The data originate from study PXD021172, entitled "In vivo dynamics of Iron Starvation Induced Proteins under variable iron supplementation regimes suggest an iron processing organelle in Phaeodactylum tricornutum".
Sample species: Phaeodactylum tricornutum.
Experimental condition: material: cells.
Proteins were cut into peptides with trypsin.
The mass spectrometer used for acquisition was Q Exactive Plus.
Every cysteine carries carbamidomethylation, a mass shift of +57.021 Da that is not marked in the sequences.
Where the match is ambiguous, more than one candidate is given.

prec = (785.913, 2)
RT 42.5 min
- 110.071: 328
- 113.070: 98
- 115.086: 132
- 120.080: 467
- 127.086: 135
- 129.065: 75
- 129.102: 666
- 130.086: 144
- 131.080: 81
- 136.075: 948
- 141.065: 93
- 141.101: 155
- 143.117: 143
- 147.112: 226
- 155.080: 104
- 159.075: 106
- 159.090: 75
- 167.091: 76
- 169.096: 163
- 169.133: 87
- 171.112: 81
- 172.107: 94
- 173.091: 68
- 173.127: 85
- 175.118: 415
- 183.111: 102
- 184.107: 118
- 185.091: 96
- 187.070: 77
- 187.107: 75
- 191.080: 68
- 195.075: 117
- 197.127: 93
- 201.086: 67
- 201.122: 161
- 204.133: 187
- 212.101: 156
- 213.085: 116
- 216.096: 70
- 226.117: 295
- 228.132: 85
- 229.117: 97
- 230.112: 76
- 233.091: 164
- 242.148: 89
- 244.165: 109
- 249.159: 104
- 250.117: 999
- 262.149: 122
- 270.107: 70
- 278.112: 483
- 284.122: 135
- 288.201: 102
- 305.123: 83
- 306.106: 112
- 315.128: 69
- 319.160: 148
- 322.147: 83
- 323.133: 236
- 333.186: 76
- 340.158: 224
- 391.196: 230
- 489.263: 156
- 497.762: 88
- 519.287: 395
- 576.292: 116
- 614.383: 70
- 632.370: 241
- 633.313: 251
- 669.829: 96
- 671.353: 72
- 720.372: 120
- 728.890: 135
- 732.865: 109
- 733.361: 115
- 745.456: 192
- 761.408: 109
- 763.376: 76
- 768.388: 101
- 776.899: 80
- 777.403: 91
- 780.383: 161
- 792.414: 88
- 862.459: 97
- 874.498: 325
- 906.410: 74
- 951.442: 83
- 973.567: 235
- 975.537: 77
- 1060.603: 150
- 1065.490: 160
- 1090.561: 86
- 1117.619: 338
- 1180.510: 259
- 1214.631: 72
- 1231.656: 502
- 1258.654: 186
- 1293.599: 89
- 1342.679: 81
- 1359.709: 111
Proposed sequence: NPQNGSVELLGTVSR, high, 99%
Modifications: none; Intensity explained: 28%; Bonds covered: 12 of 14; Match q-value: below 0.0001; Protein match: Transcription initiation factor IIF subunit beta (PTTT1_LOCUS9664, A0A8J9X046); Protein positions: 126-140; Species: Phaeodactylum tricornutum; Measured neutral mass: 1569.811 Da; Residues the ladder does not order: G11-V13
Assigned peaks: {"175.118": "y1", "184.107": "a2", "195.075": "b2-NH3", "212.101": "b2", "262.149": "y2", "322.147": "b3-H2O", "323.133": "b3-NH3", "340.158": "b3", "519.287": "y5", "632.370": "y6", "671.353": "y13-H2O++", "720.372": "y14-NH3++", "728.890": "y14++", "745.456": "y7", "776.899": "precursor-H2O++", "777.403": "precursor-NH3++", "874.498": "y8", "973.567": "y9", "1060.603": "y10", "1117.619": "y11", "1214.631": "y12-NH3", "1231.656": "y12", "1342.679": "y13-NH3", "1359.709": "y13"}